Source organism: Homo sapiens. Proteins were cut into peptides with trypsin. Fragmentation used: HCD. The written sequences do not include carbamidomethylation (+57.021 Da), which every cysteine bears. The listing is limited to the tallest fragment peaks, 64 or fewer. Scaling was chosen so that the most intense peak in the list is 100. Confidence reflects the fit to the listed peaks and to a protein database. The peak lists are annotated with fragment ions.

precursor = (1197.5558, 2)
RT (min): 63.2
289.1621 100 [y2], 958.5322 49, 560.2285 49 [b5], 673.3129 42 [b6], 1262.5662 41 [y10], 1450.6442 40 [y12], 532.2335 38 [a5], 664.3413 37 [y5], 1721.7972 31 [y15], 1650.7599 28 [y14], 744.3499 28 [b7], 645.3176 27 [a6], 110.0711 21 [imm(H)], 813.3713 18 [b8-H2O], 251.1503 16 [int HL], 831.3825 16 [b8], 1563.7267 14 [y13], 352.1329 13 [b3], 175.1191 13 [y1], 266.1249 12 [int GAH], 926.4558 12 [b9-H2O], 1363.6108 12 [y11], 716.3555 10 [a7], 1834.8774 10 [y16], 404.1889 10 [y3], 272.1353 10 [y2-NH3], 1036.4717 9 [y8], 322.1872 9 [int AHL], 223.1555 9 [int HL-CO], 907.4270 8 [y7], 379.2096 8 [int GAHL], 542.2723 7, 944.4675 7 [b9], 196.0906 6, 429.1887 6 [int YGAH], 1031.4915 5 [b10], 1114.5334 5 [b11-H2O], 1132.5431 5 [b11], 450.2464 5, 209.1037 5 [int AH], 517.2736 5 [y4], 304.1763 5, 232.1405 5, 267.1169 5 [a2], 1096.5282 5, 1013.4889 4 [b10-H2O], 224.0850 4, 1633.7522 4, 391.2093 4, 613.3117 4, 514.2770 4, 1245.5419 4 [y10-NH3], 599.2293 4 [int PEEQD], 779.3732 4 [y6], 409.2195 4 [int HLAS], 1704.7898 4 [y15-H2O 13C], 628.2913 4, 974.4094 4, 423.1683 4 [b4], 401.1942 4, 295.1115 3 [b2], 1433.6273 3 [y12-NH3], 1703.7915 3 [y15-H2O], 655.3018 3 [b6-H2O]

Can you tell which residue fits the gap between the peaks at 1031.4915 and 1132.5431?
gap=101.0516; residue=threonine (T); residue mass=101.0477

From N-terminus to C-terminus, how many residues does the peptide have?
Number of residues: 21.

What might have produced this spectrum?
MYGAHLASISTPEEQDFIN[Deamidated]NR
ID confidence: confident

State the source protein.
Brevican core protein (BCAN, Q96GW7), residues 718 to 738.